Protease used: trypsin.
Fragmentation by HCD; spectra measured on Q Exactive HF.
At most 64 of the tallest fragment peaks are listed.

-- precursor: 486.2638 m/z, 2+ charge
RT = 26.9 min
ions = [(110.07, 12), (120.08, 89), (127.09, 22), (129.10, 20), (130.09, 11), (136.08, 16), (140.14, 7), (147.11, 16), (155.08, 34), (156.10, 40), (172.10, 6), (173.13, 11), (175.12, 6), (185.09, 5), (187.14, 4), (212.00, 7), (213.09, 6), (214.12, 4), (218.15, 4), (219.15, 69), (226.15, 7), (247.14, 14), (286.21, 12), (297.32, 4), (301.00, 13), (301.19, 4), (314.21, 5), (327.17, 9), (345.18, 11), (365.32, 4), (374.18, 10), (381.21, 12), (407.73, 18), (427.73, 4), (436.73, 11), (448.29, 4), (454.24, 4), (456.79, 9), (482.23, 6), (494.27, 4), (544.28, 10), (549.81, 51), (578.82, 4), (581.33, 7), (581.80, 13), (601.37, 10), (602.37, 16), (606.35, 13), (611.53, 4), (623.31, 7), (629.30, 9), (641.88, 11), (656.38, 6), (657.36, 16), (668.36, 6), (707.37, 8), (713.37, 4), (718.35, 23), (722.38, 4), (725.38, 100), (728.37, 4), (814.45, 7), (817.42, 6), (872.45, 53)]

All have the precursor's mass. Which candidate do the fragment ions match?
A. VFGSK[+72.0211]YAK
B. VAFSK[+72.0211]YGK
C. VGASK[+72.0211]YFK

VFGSK[+72.0211]YAK, candidate A. b and y ion matches: 9 for A, 3 for B and 4 for C.

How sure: strong
Assigned peaks: immonium F at 120.08; y1-H2O at 129.10; y1-NH3 at 130.09; immonium Y at 136.08; y1 at 147.11; y2 at 218.15; a2 at 219.15; b2 at 247.14; int(GSK[+72.0211]-H2O) at 327.17; int(GSK[+72.0211]) at 345.18; y3 at 381.21; y7-H2O++ at 427.73; y7++ at 436.73; y4 at 581.33; y5 at 668.36; y6-H2O at 707.37; y6 at 725.38; y7 at 872.45